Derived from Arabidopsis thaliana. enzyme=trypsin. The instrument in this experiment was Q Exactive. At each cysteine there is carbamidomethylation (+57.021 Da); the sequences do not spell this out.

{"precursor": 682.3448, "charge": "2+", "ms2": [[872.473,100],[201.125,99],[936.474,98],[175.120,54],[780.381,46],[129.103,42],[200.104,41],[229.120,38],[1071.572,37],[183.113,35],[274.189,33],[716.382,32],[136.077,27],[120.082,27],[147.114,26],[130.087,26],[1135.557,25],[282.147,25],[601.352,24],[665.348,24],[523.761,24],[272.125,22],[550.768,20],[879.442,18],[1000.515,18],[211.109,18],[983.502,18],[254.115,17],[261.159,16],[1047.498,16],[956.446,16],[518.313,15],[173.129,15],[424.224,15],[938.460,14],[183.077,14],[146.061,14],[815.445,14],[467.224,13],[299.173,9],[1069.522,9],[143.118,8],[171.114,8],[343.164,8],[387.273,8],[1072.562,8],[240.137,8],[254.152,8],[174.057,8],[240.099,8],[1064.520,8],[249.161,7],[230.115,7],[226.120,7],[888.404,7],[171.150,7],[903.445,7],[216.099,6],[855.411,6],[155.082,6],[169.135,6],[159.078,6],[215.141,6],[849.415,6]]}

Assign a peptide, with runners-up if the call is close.
EVAQGVDM(ox)MIVR, 95%

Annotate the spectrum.
internal VA-CO (143.12); internal VA (171.11); y1 (175.12); internal AQ (200.10); a2 (201.13); b2-H2O (211.11); b2 (229.12); internal GVD (272.13); y2 (274.19); b3-H2O (282.15); internal VAQ (299.17); y3 (387.27); b5-H2O (467.22); y4 (518.31); y9-H2O²⁺ (523.76); y5-CH4SO (601.35); y5 (665.35); y6-CH4SO (716.38); y6 (780.38); y7-CH4SO (815.45); y8-CH4SO (872.47); y7 (879.44); y8 (936.47); y9-NH3 (1047.50); y9 (1064.52); y10-CH4SO (1071.57); y10 (1135.56)

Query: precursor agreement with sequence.
Error +8.4 ppm vs. calculated m/z 682.3391.

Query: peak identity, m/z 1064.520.
m/z 1064.520: y9, the last 9 residues (QGVDMMIVR), charge 1+.